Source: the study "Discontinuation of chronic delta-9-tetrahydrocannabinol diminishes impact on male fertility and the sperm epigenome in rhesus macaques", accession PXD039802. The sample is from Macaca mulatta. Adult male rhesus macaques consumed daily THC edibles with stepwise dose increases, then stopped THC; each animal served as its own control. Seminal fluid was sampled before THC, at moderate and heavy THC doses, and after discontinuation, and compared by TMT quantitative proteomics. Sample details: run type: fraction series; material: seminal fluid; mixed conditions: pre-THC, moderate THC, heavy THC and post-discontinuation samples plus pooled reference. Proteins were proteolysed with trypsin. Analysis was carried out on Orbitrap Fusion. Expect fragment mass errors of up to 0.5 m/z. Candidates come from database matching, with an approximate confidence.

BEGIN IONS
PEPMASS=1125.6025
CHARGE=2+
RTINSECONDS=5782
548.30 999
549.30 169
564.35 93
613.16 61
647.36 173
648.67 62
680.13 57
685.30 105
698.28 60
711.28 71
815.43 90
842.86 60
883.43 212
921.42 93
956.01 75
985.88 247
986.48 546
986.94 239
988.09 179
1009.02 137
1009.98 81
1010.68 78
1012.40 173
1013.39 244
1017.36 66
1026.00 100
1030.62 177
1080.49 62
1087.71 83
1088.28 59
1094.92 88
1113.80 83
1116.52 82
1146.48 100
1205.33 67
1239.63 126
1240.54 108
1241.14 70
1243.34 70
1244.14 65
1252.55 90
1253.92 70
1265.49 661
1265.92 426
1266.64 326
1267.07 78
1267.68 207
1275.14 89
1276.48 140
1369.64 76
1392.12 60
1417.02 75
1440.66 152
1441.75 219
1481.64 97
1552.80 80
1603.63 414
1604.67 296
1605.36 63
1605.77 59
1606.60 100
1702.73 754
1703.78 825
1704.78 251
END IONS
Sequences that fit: {"(tmtpro)-C(cam)FSALELDEAYVPK(tmtpro)": 0.99}
Modifications: a TMTpro tag on the N-terminus, carbamidomethylation on C1 and a TMTpro tag on K14
Chemical formula: C90[13C]14H162N18[15N]4O30S
Error: +0.2 ppm
Explained intensity: 39%
Backbone bonds with an ion: 7 of 13
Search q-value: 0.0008
Residues the ladder does not order: C1-L5, L7-D8, P13-K14
Fragment assignments: 548.30 is y2; 549.30 is y2 iso1; 647.36 is y3; 883.43 is b5; 1010.68 is y6; 1012.40 is b6; 1116.52 is precursor-H2O²⁺; 1369.64 is b9; 1440.66 is b10; 1603.63 is b11; 1604.67 is b11 iso1; 1702.73 is b12; 1703.78 is b12 iso1